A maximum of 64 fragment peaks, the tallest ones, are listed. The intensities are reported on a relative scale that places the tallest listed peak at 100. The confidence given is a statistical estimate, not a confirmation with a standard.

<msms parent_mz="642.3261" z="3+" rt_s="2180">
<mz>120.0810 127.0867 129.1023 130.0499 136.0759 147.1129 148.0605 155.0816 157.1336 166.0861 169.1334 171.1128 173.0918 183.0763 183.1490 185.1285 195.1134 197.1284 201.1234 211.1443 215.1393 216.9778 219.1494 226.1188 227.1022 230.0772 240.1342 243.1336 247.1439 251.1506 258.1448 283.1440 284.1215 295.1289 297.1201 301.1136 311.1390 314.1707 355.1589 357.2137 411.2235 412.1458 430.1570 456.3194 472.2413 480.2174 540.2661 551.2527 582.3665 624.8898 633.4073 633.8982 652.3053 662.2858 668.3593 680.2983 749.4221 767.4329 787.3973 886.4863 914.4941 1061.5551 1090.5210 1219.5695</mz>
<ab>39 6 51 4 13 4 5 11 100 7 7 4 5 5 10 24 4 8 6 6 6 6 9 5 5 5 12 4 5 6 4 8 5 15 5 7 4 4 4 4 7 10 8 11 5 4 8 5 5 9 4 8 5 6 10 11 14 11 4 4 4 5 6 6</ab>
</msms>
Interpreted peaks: 120.08 -> imm. F, 130.05 -> y1-H2O+, 148.06 -> y1+, 157.13 -> a2+, 185.13 -> b2+, 295.13 -> y2+, 301.11 -> AND internal, 314.17 -> b3+, 357.21 -> EKV internal, 411.22 -> PVVD internal, 430.16 -> EAND internal, 472.24 -> VDEK internal, 480.22 -> NDIH internal, 540.27 -> PVVDE internal, 668.36 -> PVVDEK internal, 1061.56 -> y9+
Peptide call: AIEANDIHPVVDEKVFE 60%; alternatively other 40%
Precursor neutral mass: 1923.956 Da

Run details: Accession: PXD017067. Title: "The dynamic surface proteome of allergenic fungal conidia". Sample conditions: organism: Alternaria alternata; material: resting conidia. Proteolytic enzyme: trypsin. The peptides were measured on Q Exactive.